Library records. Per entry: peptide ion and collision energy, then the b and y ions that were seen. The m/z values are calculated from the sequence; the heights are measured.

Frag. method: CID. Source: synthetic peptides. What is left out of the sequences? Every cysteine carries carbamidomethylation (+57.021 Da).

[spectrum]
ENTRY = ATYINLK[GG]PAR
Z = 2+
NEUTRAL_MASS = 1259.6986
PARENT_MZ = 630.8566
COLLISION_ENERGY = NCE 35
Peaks
(246.1561 10) "y_2"
(336.1554 90) "b_3"
(343.2088 1000) "y_3"
(406.7405 40) "y_6++"
(449.2395 110) "b_4"
(463.2825 80) "y_7++"
(508.2822 20) "b_8++"
(544.8142 470) "y_8++"
(563.2824 90) "b_5"
(585.3467 650) "y_4"
(595.3380 90) "y_9++"
(676.3665 250) "b_6"
(698.4308 220) "y_5"
(812.4737 600) "y_6"
(918.5043 590) "b_7"
(925.5578 150) "y_7"
(1015.5571 20) "b_8"
(1086.5942 60) "b_9"
(1088.6211 40) "y_8"

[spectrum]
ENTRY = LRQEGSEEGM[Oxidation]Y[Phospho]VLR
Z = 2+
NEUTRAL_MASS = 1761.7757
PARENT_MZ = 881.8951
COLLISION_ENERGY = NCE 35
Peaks
(270.1924 60) "b_2"
(288.2030 10) "y_2"
(387.2714 20) "y_3"
(398.2510 50) "b_3"
(400.6985 20) "b_7++"
(482.2039 10) "y_7++"
(527.2936 190) "b_4"
(546.7252 10) "y_8++"
(567.2482 20) "b_10++"
(584.3151 70) "b_5"
(630.3011 50) "y_4"
(671.3471 60) "b_6"
(683.2733 20) "y_11++"
(688.7631 60) "b_11++"
(738.2972 40) "b_12++"
(747.3026 20) "y_12++"
(777.3365 60) "y_5"
(794.8393 140) "b_13++"
(800.3897 1000) "b_7"
(825.3531 110) "y_13++"
(834.3580 430) "y_6"
(929.4323 370) "b_8"
(963.4006 60) "y_7"
(986.4537 30) "b_9"
(1092.4431 30) "y_8"
(1133.4891 20) "b_10"
(1179.4752 30) "y_9"
(1236.4966 170) "y_10"
(1365.5392 20) "y_11"
(1376.5188 20) "b_11"
(1475.5873 40) "b_12"
(1588.6713 90) "b_13"

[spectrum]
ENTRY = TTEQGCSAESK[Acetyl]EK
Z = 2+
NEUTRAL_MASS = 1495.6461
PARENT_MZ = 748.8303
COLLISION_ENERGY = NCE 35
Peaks
(276.1554 60) "y_2"
(332.1452 60) "b_3"
(446.2609 140) "y_3"
(460.2038 170) "b_4"
(490.7213 40) "y_8++"
(517.2253 80) "b_5"
(519.2321 40) "y_9++"
(533.2930 710) "y_4"
(583.2614 340) "y_10++"
(647.7827 390) "y_11++"
(662.3356 690) "y_5"
(675.7775 10) "b_12++"
(677.2559 100) "b_6"
(698.3065 100) "y_12++"
(733.3727 350) "y_6"
(764.2880 30) "b_7"
(820.4047 540) "y_7"
(835.3251 140) "b_8"
(964.3677 210) "b_9"
(980.4354 300) "y_8"
(1037.4568 1000) "y_9"
(1051.3997 60) "b_10"
(1165.5154 290) "y_10"
(1221.5052 100) "b_11"
(1294.5580 110) "y_11"
(1350.5479 120) "b_12"

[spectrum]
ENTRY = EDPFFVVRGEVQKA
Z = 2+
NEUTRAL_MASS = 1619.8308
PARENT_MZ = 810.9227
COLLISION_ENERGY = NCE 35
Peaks
(445.2769 26) "y_4"
(566.8273 39) "y_10++"
(631.3409 39) "y_6"
(636.2664 78) "b_5"
(640.3615 26) "y_11++"
(688.8879 1000) "y_12++"
(702.3513 39) "b_12++"
(735.3348 91) "b_6"
(746.4014 195) "y_13++"
(766.3988 91) "b_13++"
(787.4421 78) "y_7"
(834.4033 26) "b_7"
(886.5105 91) "y_8"
(985.5789 78) "y_9"
(990.5043 52) "b_8"
(1047.5258 13) "b_9"
(1132.6473 52) "y_10"
(1176.5684 65) "b_10"
(1275.6368 78) "b_11"
(1376.7686 13) "y_12"
(1403.6954 91) "b_12"

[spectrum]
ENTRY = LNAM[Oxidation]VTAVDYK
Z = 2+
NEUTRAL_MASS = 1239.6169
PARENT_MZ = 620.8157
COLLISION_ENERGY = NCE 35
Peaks
(228.1343 220) "b_2"
(298.1579 20) "y_5++"
(299.1714 140) "b_3"
(310.1761 470) "y_2"
(348.6818 20) "y_6++"
(398.2160 20) "y_7++"
(425.2031 600) "y_3"
(446.2068 160) "b_4"
(471.7337 70) "y_8++"
(507.2522 300) "y_9++"
(524.2715 270) "y_4"
(545.2752 240) "b_5"
(564.2737 210) "y_10++"
(595.3086 380) "y_5"
(646.3229 80) "b_6"
(696.3563 1000) "y_6"
(717.3600 110) "b_7"
(795.4247 720) "y_7"
(816.4284 250) "b_8"
(931.4553 320) "b_9"
(942.4601 470) "y_8"
(1013.4972 970) "y_9"
(1094.5187 150) "b_10"
(1127.5402 100) "y_10"

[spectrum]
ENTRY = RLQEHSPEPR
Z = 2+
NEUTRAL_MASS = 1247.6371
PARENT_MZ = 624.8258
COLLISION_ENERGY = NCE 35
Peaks
(272.1717 840) "y_2"
(398.2510 40) "b_3"
(489.2436 30) "b_8++"
(498.2671 40) "y_4"
(527.2936 170) "b_4"
(537.7700 40) "b_9++"
(546.7753 70) "y_9++"
(585.2991 60) "y_5"
(722.3580 190) "y_6"
(751.3846 80) "b_6"
(848.4373 20) "b_7"
(851.4006 20) "y_7"
(977.4799 1000) "b_8"
(979.4592 10) "y_8"
(1074.5327 20) "b_9"
(1092.5432 60) "y_9"

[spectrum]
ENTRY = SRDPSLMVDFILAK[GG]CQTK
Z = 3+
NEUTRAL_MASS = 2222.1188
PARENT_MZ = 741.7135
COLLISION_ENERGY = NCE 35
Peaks
(244.1404 30) "b_2"
(248.1605 40) "y_2"
(328.6718 20) "b_6++"
(359.1674 110) "b_3"
(376.2191 80) "y_3"
(389.6974 90) "y_5++"
(394.1920 40) "b_7++"
(425.2160 100) "y_6++"
(443.7262 70) "b_8++"
(456.2201 50) "b_4"
(481.7580 300) "y_7++"
(501.2397 140) "b_9++"
(536.2497 550) "y_4"
(538.3000 100) "y_8++"
(543.2521 90) "b_5"
(574.7739 480) "b_10++"
(611.8343 110) "y_9++"
(631.3159 410) "b_11++"
(656.3362 200) "b_6"
(669.3477 120) "y_10++"
(687.8579 190) "b_12++"
(718.8820 100) "y_11++"
(723.3765 690) "b_13++"
(778.3876 690) "y_5"
(784.4022 40) "y_12++"
(787.3767 220) "b_7"
(844.4454 260) "b_14++"
(849.4247 1000) "y_6"
(884.4602 50) "y_14++"
(886.4451 170) "b_8"
(924.4608 110) "b_15++"
(932.9866 140) "y_15++"
(962.5088 880) "y_7"
(988.4901 160) "b_16++"
(990.5001 60) "y_16++"
(1001.4720 260) "b_9"
(1039.0139 140) "b_17++"
(1068.5507 20) "y_17++"
(1075.5929 160) "y_8"
(1148.5405 300) "b_10"
(1222.6613 50) "y_9"
(1261.6245 270) "b_11"
(1337.6882 80) "y_10"
(1374.7086 80) "b_12"
(1445.7457 50) "b_13"

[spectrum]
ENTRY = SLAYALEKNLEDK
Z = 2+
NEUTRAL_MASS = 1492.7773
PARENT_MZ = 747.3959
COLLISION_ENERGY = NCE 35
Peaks
(262.1397 290) "y_2"
(272.1605 200) "b_3"
(373.7058 120) "y_6++"
(391.1823 70) "y_3"
(435.2238 80) "b_4"
(438.2271 20) "y_7++"
(494.7691 60) "y_8++"
(504.2664 110) "y_4"
(506.2609 120) "b_5"
(530.2877 90) "y_9++"
(611.8193 560) "y_10++"
(618.3093 460) "y_5"
(619.3450 180) "b_6"
(647.3379 1000) "y_11++"
(674.3432 40) "b_12++"
(703.8799 90) "y_12++"
(875.4469 590) "y_7"
(876.4825 220) "b_8"
(988.5309 870) "y_8"
(990.5255 120) "b_9"
(1059.5681 810) "y_9"
(1103.6095 180) "b_10"
(1222.6313 290) "y_10"
(1232.6521 480) "b_11"
(1293.6685 160) "y_11"
(1347.6791 320) "b_12"